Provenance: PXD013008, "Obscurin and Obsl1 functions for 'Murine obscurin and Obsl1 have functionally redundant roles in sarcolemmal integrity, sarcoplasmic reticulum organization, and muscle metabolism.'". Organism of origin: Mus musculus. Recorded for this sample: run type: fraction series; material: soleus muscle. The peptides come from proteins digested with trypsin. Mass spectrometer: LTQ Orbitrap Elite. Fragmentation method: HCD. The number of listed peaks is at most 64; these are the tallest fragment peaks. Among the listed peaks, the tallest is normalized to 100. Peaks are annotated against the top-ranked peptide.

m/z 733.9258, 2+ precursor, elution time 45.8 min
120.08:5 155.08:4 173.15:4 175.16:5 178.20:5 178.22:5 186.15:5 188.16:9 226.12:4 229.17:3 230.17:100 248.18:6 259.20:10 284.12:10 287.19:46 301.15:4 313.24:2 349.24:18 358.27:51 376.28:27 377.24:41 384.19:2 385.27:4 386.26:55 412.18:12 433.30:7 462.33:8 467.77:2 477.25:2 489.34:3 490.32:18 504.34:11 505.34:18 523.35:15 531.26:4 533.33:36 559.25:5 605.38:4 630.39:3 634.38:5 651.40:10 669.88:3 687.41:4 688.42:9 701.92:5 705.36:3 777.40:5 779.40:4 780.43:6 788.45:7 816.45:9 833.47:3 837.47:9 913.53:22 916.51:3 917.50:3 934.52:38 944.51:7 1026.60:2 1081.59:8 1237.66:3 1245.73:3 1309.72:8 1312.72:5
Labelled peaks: y1 376.28, y2 523.35, y3 651.40, y5 837.47, y6 934.52, y6++ 467.77, y7 1081.59, b1 287.19, b2 386.26, b3 533.33, b4 630.39, b5 687.41, b6 816.45, b7 944.51, y3-NH3 634.38, y6-H2O 916.51, y6-NH3 917.50, a1 259.20, a2 358.27, a3 505.34, a6 788.45, PG internal 155.08, PGE internal 284.12, PGEQ internal 412.18, immonium F 120.08, tag ion 230.17
Candidate peptides:
  (+229.16)-GVFPGEQFK(+229.16) (99%)
Chemical formula: C64[13C]8H109N13[15N]2O17 | Error: +2.4 ppm | Explained intensity: 66% | From protein: 1-acyl-sn-glycerol-3-phosphate acyltransferase gamma (Agpat3, Q9D517) | Position in protein: 292-300 | Measured neutral mass: 1465.837 Da | Stretches of unproven order: none